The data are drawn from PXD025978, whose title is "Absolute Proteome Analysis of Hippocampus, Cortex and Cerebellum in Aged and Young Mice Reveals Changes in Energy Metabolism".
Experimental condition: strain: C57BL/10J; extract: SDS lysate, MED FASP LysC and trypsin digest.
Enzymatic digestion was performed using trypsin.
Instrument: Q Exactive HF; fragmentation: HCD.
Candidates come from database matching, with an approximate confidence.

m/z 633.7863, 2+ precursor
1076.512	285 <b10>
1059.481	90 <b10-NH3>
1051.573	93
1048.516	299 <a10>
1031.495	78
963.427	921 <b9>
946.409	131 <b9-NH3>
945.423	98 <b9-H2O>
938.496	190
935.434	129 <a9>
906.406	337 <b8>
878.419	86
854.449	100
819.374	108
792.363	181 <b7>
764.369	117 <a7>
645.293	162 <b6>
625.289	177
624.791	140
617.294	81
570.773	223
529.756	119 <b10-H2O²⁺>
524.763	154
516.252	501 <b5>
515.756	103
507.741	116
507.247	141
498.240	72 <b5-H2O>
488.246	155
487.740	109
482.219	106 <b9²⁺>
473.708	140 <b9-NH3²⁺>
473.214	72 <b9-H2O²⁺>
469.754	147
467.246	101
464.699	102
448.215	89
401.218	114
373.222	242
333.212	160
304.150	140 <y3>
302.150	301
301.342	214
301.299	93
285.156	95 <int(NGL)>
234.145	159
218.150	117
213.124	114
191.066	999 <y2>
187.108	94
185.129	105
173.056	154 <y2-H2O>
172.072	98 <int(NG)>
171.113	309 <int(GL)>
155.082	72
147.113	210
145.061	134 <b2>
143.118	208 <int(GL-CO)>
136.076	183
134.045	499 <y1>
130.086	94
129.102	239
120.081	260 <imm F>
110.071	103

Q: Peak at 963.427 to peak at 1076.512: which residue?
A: Taking the difference yields 113.085, in agreement with leucine or isoleucine (L/I), residue mass 113.084.

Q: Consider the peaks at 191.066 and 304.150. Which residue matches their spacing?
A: The two peaks differ by 113.084; this matches leucine or isoleucine (L/I), residue mass 113.084.

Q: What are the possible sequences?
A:
  GSSQREFNGLGD (confident)

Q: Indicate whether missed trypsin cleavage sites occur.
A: The missed-cleavage count is 1, with no cut after R5.